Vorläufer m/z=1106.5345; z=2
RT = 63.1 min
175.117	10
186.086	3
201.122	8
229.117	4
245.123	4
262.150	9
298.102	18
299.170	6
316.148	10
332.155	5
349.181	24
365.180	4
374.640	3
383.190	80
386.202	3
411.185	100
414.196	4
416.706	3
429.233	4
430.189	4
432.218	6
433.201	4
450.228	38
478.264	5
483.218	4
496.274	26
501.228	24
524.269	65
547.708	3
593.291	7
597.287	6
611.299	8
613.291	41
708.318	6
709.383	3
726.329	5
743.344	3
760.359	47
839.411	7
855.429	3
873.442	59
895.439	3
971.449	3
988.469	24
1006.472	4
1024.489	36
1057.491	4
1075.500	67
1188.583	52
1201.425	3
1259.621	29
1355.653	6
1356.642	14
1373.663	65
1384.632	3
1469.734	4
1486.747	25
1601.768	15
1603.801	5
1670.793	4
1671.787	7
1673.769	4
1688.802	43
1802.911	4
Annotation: 175.117 y1 +R, 262.150 y2 +S, 349.181 y3 +S, 450.228 y4 +T, 613.291 y5 +Y, 760.359 y6 +F, 873.442 y7 +I, 988.469 y8 +D, 1075.500 y9 +S, 1188.583 y10 +L, 1259.621 y11 +A, 1373.663 y12 +N, 1486.747 y13 +I, 1601.768 y14 +D, 1688.802 y15 +S, 298.102 b3 +[Gln->pyro-Glu]-QAD, 411.185 b4 +L, 524.269 b5 +I, 611.299 b6 +S, 726.329 b7 +D, 839.411 b8 +I, 1024.489 b10 +NA, 245.123 y2-NH3, 332.155 y3-NH3, 432.218 y4-H2O, 433.201 y4-NH3, 855.429 y7-H2O, 971.449 y8-NH3, 1057.491 y9-H2O, 1355.653 y12-H2O, 1356.642 y12-NH3, 1670.793 y15-H2O, 1671.787 y15-NH3, 593.291 b6-H2O, 708.318 b7-H2O, 1006.472 b10-H2O, 383.190 a4, 496.274 a5, 186.086 internal NA, 201.122 internal IS, 229.117 internal DL, 299.170 internal INA, 316.148 internal ISD, 386.202 internal NALS, 414.196 internal DINA, 429.233 internal DLIS, 430.189 internal SDIN
Candidate sequences:
1. [Gln->pyro-Glu]-QADLISDINALSDIFYTSSR (prob. 99%)
PTMs: cyclisation to pyroglutamate on the N-terminus; Molecular formula: C97H150N24O35; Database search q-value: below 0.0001; Protein match: Aspartate kinase (Fjoh_1216, A5FKM7); Protein positions: 103-122; Species: Flavobacterium johnsoniae

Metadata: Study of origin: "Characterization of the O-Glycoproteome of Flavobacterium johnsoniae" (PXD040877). The sample comes from Flavobacterium johnsoniae UW101. Sample details: strain: UW101; material: soluble fraction; extract: SDS-PAGE gel bands, trypsin digest. Proteins were proteolysed with trypsin. The data come from Orbitrap Fusion Lumos.